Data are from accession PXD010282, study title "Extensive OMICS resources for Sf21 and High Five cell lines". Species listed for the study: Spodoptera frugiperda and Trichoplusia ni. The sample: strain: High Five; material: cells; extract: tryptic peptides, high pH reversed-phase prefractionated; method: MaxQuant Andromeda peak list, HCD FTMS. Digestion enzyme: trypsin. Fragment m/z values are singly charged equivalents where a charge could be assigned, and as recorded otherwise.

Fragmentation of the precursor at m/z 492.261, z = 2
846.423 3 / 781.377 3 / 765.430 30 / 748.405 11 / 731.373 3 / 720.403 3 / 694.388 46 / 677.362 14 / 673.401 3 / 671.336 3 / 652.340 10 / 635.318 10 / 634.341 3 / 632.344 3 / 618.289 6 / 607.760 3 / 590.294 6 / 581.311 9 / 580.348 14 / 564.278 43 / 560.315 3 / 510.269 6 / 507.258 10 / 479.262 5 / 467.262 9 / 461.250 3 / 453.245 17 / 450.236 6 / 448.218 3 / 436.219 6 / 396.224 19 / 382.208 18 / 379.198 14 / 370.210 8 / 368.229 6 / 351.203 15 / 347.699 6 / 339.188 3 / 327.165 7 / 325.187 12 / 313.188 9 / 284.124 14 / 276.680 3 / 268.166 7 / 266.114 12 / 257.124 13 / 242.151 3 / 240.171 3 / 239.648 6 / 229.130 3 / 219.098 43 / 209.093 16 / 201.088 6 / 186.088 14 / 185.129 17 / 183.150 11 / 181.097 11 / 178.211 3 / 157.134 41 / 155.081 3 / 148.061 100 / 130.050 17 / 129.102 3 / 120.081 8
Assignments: 148.06 y1 +E, 219.10 y2 +A, 671.34 y7, 185.13 b2 +AL, 313.19 b3 +Q, 370.21 b4 +G, 467.26 b5 +P, 580.35 b6 +I, 694.39 b7 +N, 765.43 b8 +A, 130.05 y1-H2O, 201.09 y2-H2O, 781.38 y8-H2O, 450.24 b5-NH3, 677.36 b7-NH3, 748.41 b8-NH3, 157.13 a2, 155.08 int. GP, 186.09 int. QG, 242.15 int. LQ, 257.12 int. NAA, 268.17 int. GPI, 325.19 int. PIN, 382.21 int. GPIN, 396.22 int. LQGP
Peptide: ALQGPINAAE, very high
Molecular formula: C42H70N12O15; Calculated monoisotopic mass: 982.5084 Da; Bonds covered: 8 of 9; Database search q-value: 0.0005; Protein: Casein kinase II subunit alpha (LOC113496312, A0A7E5VSF8); Taxon: Trichoplusia ni; Measured neutral mass: 982.507 Da; Order not shown by the fragments: A1-L2